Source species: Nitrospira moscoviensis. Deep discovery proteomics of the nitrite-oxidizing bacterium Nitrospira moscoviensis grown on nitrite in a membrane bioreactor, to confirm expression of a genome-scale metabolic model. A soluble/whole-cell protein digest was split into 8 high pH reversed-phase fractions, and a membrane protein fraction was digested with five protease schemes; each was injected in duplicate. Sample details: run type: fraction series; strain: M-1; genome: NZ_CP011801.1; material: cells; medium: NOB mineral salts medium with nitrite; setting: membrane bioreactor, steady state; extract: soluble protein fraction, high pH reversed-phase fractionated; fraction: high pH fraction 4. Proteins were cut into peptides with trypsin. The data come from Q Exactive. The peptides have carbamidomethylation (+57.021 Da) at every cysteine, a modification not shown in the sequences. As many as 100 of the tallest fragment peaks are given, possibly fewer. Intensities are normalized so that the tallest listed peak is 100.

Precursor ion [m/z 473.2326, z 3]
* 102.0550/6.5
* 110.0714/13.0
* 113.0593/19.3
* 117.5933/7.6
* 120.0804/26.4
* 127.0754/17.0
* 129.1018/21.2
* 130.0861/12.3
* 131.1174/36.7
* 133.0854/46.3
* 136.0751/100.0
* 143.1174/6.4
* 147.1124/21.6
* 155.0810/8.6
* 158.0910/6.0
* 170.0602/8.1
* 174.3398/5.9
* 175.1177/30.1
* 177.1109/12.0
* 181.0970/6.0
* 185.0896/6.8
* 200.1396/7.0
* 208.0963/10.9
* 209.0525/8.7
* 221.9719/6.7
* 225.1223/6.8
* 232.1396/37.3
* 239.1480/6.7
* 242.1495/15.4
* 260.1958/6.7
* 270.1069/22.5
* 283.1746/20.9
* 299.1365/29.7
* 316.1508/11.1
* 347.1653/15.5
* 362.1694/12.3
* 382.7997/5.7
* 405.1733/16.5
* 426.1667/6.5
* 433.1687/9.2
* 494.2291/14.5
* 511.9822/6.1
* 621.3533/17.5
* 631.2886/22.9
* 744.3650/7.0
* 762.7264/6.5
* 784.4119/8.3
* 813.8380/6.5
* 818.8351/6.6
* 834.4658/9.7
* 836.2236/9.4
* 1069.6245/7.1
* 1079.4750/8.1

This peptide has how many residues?
A total of 12 residues.

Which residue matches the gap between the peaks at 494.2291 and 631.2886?
Difference 137.0595, in line with histidine (H) (residue mass 137.0589).

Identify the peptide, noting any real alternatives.
LQPGDYIHFN(+0.98)GR [high, 99%]

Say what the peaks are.
136.0751: imm Y, 232.1396: y2, 175.1177: y1, 120.0804: imm F, 631.2886: y5, 270.1069: internal PGD, 347.1653: y3, 242.1495: b2, 494.2291: y4, 110.0714: imm H, 316.1508: y5++, 433.1687: internal PGDY, 1079.4750: y9, 744.3650: y6, 225.1223: b2-NH3, 158.0910: y1-NH3

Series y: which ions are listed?
y1, y2, y3, y4, y5, y6 and y9.